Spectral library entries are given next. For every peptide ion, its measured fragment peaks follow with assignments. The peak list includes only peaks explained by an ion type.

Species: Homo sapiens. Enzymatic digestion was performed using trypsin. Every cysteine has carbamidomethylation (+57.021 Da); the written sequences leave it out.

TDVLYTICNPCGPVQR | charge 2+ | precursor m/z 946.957
316.146; 43 = b3
429.233; 37 = b4
499.296; 12 = y4
556.315; 39 = y5
564.304; 27 = a5
574.289; 16 = b5-18
592.301; 55 = b5
675.333; 13 = b6-18
693.348; 12 = b6
788.425; 32 = b7-18
806.429; 10 = b7
813.407; 85 = y7
927.448; 39 = y8
938.447; 10 = precursor-17^2+
1080.496; 13 = b9
1087.481; 100 = y9
1200.570; 36 = y10
1301.616; 67 = y11
1464.677; 25 = y12
Reliability: firm